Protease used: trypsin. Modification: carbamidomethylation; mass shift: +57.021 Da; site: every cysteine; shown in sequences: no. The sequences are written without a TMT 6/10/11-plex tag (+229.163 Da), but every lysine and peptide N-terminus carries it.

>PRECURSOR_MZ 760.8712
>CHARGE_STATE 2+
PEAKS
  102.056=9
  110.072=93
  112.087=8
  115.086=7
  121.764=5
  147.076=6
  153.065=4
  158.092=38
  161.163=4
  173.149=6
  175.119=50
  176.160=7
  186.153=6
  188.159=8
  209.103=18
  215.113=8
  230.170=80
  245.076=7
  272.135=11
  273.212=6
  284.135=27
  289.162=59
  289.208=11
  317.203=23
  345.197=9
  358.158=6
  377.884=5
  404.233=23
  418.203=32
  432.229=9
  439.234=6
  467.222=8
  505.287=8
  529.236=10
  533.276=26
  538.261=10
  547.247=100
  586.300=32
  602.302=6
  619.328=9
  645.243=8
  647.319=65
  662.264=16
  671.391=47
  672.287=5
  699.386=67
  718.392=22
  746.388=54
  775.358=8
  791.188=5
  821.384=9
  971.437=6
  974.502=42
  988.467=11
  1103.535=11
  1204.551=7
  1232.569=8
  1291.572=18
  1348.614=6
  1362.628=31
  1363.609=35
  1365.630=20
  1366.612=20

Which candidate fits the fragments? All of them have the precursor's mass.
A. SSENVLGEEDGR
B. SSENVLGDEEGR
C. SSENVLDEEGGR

C fits best. Totals of matched b and y ions: 10 for A, 10 for B and 15 for C.

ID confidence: 99%
Matched peaks:
175.119: y1
289.162: y3
418.203: y4
547.247: y5
775.358: y7
988.467: y9
1204.551: y11
317.203: b1
404.233: b2
533.276: b3
647.319: b4
746.388: b5
974.502: b7
1103.535: b8
1232.569: b9
158.092: y1-NH3
215.113: y2-NH3
272.135: y3-NH3
529.236: y5-H2O
645.243: y6-NH3
971.437: y9-NH3
289.208: a1
505.287: a3
619.328: a4
718.392: a5
245.076: int(DE)
358.158: int(LDE)
102.056: E immonium
112.087: R-NH3 immonium
230.170: cleaved tag